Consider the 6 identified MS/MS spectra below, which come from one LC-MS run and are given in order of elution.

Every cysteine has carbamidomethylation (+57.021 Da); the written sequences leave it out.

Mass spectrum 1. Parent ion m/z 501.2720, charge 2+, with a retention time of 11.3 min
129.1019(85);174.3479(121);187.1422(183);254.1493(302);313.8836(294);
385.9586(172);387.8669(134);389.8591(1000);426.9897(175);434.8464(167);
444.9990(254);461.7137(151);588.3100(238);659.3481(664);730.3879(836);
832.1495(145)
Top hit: ASIAAAQQNK (confidence 0.90)
Modifications: none
Molecular formula: C41H72N14O15
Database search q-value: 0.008
Protein: Cbb3-type cytochrome c oxidase subunit (VC_1439, Q9KS22)
Protein's organism: Vibrio cholerae
Peaks accounted for:
129.1019(85) y1-H2O;174.3479(121) unassigned;187.1422(183) unassigned;254.1493(302) b3-H2O;313.8836(294) unassigned;
385.9586(172) unassigned;387.8669(134) unassigned;389.8591(1000) unassigned;426.9897(175) unassigned;434.8464(167) unassigned;
444.9990(254) unassigned;461.7137(151) unassigned;588.3100(238) y5;659.3481(664) y6;730.3879(836) y7;
832.1495(145) unassigned

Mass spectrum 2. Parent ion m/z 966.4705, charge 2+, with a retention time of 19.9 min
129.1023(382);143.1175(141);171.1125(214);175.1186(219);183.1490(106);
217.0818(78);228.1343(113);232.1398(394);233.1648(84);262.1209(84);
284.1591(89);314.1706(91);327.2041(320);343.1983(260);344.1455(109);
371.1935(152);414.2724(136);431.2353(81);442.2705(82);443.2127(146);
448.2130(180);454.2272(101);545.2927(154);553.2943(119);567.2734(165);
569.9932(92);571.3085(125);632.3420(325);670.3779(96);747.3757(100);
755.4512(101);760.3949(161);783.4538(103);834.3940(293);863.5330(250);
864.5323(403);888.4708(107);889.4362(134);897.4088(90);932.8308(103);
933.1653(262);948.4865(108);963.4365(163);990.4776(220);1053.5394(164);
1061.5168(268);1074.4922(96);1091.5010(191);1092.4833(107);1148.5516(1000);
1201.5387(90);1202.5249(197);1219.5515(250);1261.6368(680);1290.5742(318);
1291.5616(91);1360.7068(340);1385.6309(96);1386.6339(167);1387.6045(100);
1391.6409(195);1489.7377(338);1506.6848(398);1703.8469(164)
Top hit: AVVGVDTAQQESDALTDGR (confidence 0.99)
Modifications: none
Molecular formula: C78H130N24O33
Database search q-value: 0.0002
Protein: RbmA-like FnIII domain-containing protein (VC_0928, Q9KTH4)
Protein's organism: Vibrio cholerae
Peaks accounted for:
129.1023(382) unassigned;143.1175(141) a2;171.1125(214) b2;175.1186(219) y1;183.1490(106) unassigned;
217.0818(78) unassigned;228.1343(113) unassigned;232.1398(394) y2;233.1648(84) unassigned;262.1209(84) unassigned;
284.1591(89) unassigned;314.1706(91) unassigned;327.2041(320) b4;343.1983(260) unassigned;344.1455(109) unassigned;
371.1935(152) int(VGVD);414.2724(136) unassigned;431.2353(81) unassigned;442.2705(82) unassigned;443.2127(146) unassigned;
448.2130(180) y4;454.2272(101) unassigned;545.2927(154) unassigned;553.2943(119) unassigned;567.2734(165) unassigned;
569.9932(92) unassigned;571.3085(125) unassigned;632.3420(325) y6;670.3779(96) unassigned;747.3757(100) unassigned;
755.4512(101) unassigned;760.3949(161) unassigned;783.4538(103) unassigned;834.3940(293) y8;863.5330(250) unassigned;
864.5323(403) unassigned;888.4708(107) unassigned;889.4362(134) unassigned;897.4088(90) unassigned;932.8308(103) unassigned;
933.1653(262) unassigned;948.4865(108) unassigned;963.4365(163) y9;990.4776(220) unassigned;1053.5394(164) unassigned;
1061.5168(268) unassigned;1074.4922(96) unassigned;1091.5010(191) y10;1092.4833(107) unassigned;1148.5516(1000) unassigned;
1201.5387(90) y11-H2O;1202.5249(197) y11-NH3;1219.5515(250) y11;1261.6368(680) unassigned;1290.5742(318) y12;
1291.5616(91) unassigned;1360.7068(340) unassigned;1385.6309(96) unassigned;1386.6339(167) unassigned;1387.6045(100) unassigned;
1391.6409(195) y13;1489.7377(338) unassigned;1506.6848(398) y14;1703.8469(164) unassigned
Another precursor seems to contribute: KVDVEVISATELSEQQR (2+, m/z 966.01): b3 343.1983, y3 431.2353, b5 571.3085, b6 670.3779, y6 760.3949, y7 889.4362, y8 990.4776, y9 1061.5168, y10 1148.5516, y11 1261.6368, y12 1360.7068, y13 1489.7377, y15 1703.8469

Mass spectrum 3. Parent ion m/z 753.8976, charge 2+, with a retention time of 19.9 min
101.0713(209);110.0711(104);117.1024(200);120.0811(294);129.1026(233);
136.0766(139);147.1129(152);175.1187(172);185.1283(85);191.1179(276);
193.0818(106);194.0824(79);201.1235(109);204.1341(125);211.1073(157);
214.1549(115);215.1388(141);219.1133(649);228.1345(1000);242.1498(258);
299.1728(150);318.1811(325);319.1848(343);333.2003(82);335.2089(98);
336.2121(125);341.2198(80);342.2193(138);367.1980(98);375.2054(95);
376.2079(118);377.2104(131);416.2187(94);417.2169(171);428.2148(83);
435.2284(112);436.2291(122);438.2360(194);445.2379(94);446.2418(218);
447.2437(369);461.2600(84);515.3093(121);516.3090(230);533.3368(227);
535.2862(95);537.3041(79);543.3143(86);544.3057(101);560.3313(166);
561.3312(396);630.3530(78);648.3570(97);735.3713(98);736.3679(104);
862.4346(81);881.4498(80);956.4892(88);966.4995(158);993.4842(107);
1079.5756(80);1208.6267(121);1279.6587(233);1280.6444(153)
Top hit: VQAEINDSLVAYGK (confidence 0.90)
Modifications: none
Molecular formula: C66H107N17O23
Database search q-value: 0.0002
Protein: Methyl-accepting chemotaxis protein (VC_1313, Q9KSE4)
Protein's organism: Vibrio cholerae
Peaks accounted for:
101.0713(209) Q immonium;110.0711(104) unassigned;117.1024(200) unassigned;120.0811(294) unassigned;129.1026(233) y1-H2O;
136.0766(139) Y immonium;147.1129(152) y1;175.1187(172) unassigned;185.1283(85) unassigned;191.1179(276) unassigned;
193.0818(106) unassigned;194.0824(79) unassigned;201.1235(109) unassigned;204.1341(125) y2;211.1073(157) b2-NH3;
214.1549(115) unassigned;215.1388(141) unassigned;219.1133(649) unassigned;228.1345(1000) b2;242.1498(258) unassigned;
299.1728(150) b3;318.1811(325) unassigned;319.1848(343) unassigned;333.2003(82) unassigned;335.2089(98) unassigned;
336.2121(125) unassigned;341.2198(80) unassigned;342.2193(138) unassigned;367.1980(98) y3;375.2054(95) unassigned;
376.2079(118) unassigned;377.2104(131) unassigned;416.2187(94) unassigned;417.2169(171) unassigned;428.2148(83) b4;
435.2284(112) unassigned;436.2291(122) unassigned;438.2360(194) y4;445.2379(94) unassigned;446.2418(218) unassigned;
447.2437(369) unassigned;461.2600(84) unassigned;515.3093(121) unassigned;516.3090(230) unassigned;533.3368(227) unassigned;
535.2862(95) unassigned;537.3041(79) y5;543.3143(86) unassigned;544.3057(101) unassigned;560.3313(166) unassigned;
561.3312(396) unassigned;630.3530(78) unassigned;648.3570(97) unassigned;735.3713(98) unassigned;736.3679(104) unassigned;
862.4346(81) unassigned;881.4498(80) unassigned;956.4892(88) unassigned;966.4995(158) y9;993.4842(107) unassigned;
1079.5756(80) y10;1208.6267(121) y11;1279.6587(233) y12;1280.6444(153) unassigned

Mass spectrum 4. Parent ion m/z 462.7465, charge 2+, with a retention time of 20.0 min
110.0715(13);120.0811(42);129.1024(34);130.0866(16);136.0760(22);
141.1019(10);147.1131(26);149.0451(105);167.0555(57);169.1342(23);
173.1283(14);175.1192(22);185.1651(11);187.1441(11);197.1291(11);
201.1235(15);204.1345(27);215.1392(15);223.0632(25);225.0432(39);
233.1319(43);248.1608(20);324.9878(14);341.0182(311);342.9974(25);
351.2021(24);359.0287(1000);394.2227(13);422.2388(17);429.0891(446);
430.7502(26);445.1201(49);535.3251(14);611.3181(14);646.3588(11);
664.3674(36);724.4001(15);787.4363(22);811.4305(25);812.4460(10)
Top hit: M[Oxidation]IELAFGK (confidence 0.90)
Modifications: oxidation on M1
Molecular formula: C42H69N9O12S
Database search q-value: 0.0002
Protein: Ribosome association toxin RatA (ratA, P0C6Q0)
Protein's organism: Vibrio cholerae
Peaks accounted for:
110.0715(13) unassigned;120.0811(42) F immonium;129.1024(34) y1-H2O;130.0866(16) y1-NH3;136.0760(22) unassigned;
141.1019(10) unassigned;147.1131(26) y1;149.0451(105) unassigned;167.0555(57) unassigned;169.1342(23) unassigned;
173.1283(14) unassigned;175.1192(22) unassigned;185.1651(11) unassigned;187.1441(11) unassigned;197.1291(11) b2-CH4SO;
201.1235(15) unassigned;204.1345(27) y2;215.1392(15) unassigned;223.0632(25) unassigned;225.0432(39) unassigned;
233.1319(43) a2;248.1608(20) unassigned;324.9878(14) unassigned;341.0182(311) unassigned;342.9974(25) unassigned;
351.2021(24) y3;359.0287(1000) unassigned;394.2227(13) unassigned;422.2388(17) y4;429.0891(446) unassigned;
430.7502(26) prec-CH4SO^2+;445.1201(49) unassigned;535.3251(14) y5;611.3181(14) unassigned;646.3588(11) y6-H2O;
664.3674(36) y6;724.4001(15) unassigned;787.4363(22) unassigned;811.4305(25) unassigned;812.4460(10) unassigned

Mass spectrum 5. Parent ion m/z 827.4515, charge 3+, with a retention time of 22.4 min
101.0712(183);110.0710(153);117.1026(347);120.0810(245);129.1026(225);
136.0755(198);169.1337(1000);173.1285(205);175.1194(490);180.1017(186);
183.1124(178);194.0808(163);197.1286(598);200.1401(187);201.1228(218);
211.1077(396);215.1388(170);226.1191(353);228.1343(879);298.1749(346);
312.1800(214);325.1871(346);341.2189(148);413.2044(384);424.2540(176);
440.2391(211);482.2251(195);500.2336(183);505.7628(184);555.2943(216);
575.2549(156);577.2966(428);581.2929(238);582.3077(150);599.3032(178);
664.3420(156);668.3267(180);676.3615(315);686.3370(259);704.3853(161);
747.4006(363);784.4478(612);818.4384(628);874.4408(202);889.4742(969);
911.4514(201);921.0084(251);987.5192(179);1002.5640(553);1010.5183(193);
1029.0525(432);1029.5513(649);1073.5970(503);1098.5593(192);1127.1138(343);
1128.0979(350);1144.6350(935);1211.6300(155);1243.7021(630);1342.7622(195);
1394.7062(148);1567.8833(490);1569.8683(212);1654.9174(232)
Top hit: VQPVTDSVSPQVVAAIAAAVHQHR (confidence 0.99)
Modifications: none
Molecular formula: C108H178N34O33
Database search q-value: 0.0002
Protein: Probable oxaloacetate decarboxylase gamma chain 1 (oadG1, Q9KUH2)
Protein's organism: Vibrio cholerae
Peaks accounted for:
101.0712(183) Q immonium;110.0710(153) H immonium;117.1026(347) unassigned;120.0810(245) unassigned;129.1026(225) unassigned;
136.0755(198) unassigned;169.1337(1000) int(PV-CO);173.1285(205) int(VT-CO);175.1194(490) y1;180.1017(186) unassigned;
183.1124(178) int(VT-H2O);194.0808(163) unassigned;197.1286(598) int(PV);200.1401(187) a2;201.1228(218) int(VT);
211.1077(396) b2-NH3;215.1388(170) unassigned;226.1191(353) int(QP);228.1343(879) b2;298.1749(346) int(PVT);
312.1800(214) y2;325.1871(346) b3;341.2189(148) int(VVAA);413.2044(384) int(PVTD);424.2540(176) b4;
440.2391(211) y3;482.2251(195) unassigned;500.2336(183) int(PVTDS);505.7628(184) unassigned;555.2943(216) unassigned;
575.2549(156) unassigned;577.2966(428) y4;581.2929(238) unassigned;582.3077(150) unassigned;599.3032(178) int(PVTDSV);
664.3420(156) unassigned;668.3267(180) unassigned;676.3615(315) y5;686.3370(259) unassigned;704.3853(161) unassigned;
747.4006(363) y6;784.4478(612) y15^2+;818.4384(628) y7;874.4408(202) unassigned;889.4742(969) y8;
911.4514(201) unassigned;921.0084(251) y18^2+;987.5192(179) unassigned;1002.5640(553) y9;1010.5183(193) b10;
1029.0525(432) y20^2+;1029.5513(649) y20^2+ isotope;1073.5970(503) y10;1098.5593(192) unassigned;1127.1138(343) y22^2+;
1128.0979(350) unassigned;1144.6350(935) y11;1211.6300(155) unassigned;1243.7021(630) y12;1342.7622(195) y13;
1394.7062(148) unassigned;1567.8833(490) y15;1569.8683(212) unassigned;1654.9174(232) y16

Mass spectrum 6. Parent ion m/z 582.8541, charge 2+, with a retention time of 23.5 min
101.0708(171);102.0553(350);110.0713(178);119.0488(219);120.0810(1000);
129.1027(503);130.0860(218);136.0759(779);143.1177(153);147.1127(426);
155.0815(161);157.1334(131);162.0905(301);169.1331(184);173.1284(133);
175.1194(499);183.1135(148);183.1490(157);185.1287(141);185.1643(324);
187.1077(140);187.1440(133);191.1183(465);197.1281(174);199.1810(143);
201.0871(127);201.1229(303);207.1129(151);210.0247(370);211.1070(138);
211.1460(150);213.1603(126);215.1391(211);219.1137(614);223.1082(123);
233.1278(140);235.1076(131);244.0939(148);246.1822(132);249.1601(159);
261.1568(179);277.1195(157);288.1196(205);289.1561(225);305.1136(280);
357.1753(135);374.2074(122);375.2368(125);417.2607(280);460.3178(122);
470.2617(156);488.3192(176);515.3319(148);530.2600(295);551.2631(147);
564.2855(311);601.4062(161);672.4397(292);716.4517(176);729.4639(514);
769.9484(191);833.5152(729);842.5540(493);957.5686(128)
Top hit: AFLPYISIIK (confidence 0.90)
Modifications: none
Molecular formula: C59H93N11O13
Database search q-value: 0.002
Protein: Histidine kinase (VC_1851, Q9KQZ6)
Protein's organism: Vibrio cholerae
Peaks accounted for:
101.0708(171) unassigned;102.0553(350) unassigned;110.0713(178) unassigned;119.0488(219) unassigned;120.0810(1000) F immonium;
129.1027(503) y1-H2O;130.0860(218) y1-NH3;136.0759(779) Y immonium;143.1177(153) unassigned;147.1127(426) y1;
155.0815(161) unassigned;157.1334(131) unassigned;162.0905(301) unassigned;169.1331(184) unassigned;173.1284(133) unassigned;
175.1194(499) unassigned;183.1135(148) unassigned;183.1490(157) unassigned;185.1287(141) unassigned;185.1643(324) unassigned;
187.1077(140) unassigned;187.1440(133) unassigned;191.1183(465) a2;197.1281(174) unassigned;199.1810(143) unassigned;
201.0871(127) unassigned;201.1229(303) unassigned;207.1129(151) unassigned;210.0247(370) unassigned;211.1070(138) unassigned;
211.1460(150) unassigned;213.1603(126) unassigned;215.1391(211) unassigned;219.1137(614) b2;223.1082(123) unassigned;
233.1278(140) unassigned;235.1076(131) unassigned;244.0939(148) unassigned;246.1822(132) unassigned;249.1601(159) unassigned;
261.1568(179) unassigned;277.1195(157) unassigned;288.1196(205) unassigned;289.1561(225) unassigned;305.1136(280) unassigned;
357.1753(135) unassigned;374.2074(122) int(LPY);375.2368(125) unassigned;417.2607(280) y7^2+;460.3178(122) y4;
470.2617(156) unassigned;488.3192(176) unassigned;515.3319(148) unassigned;530.2600(295) unassigned;551.2631(147) unassigned;
564.2855(311) unassigned;601.4062(161) unassigned;672.4397(292) unassigned;716.4517(176) unassigned;729.4639(514) unassigned;
769.9484(191) unassigned;833.5152(729) y7;842.5540(493) unassigned;957.5686(128) unassigned

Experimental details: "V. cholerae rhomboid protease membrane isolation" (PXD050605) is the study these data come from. The sample was taken from Vibrio cholerae O1 biovar El Tor str. N16961. Membrane fractions of Vibrio cholerae wild type, a glpG deletion mutant and an rssP insertion mutant were compared by label-free proteomics. The aim was to find proteins that need the rhomboid proteases GlpG or RssP for membrane localization. Recorded for this sample: strain: N16961; material: membrane fraction; fraction: gel band 10. Digest: trypsin. Acquisition instrument: Orbitrap Fusion Lumos.